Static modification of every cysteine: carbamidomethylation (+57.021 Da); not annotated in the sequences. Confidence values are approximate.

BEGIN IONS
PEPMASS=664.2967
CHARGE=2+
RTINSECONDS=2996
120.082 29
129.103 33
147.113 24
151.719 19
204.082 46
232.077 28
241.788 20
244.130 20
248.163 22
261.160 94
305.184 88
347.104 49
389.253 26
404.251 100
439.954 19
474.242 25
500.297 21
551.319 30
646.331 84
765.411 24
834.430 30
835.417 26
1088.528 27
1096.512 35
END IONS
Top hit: CADFGMAADKNK (99%)
Calculated mass: 1326.5697 Da | Error: +6.9 ppm | Share of listed intensity explained: 45% | Protein: Propionyl-CoA carboxylase beta chain, mitochondrial (PCCB, P05166) | Location: 90-101 | Protein's organism: Homo sapiens | Precursor neutral mass: 1326.579 Da
Peaks accounted for:
147.113 → y1
261.160 → y2
389.253 → y3
834.430 → y8
1096.512 → y10
232.077 → b2
347.104 → b3
129.103 → y1-H2O
244.130 → y2-NH3
204.082 → a2
120.082 → imm F

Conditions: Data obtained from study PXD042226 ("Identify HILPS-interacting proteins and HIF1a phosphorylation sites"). Biological source: Homo sapiens. Cleaved with trypsin. MS/MS on Q Exactive, fragmentation by HCD.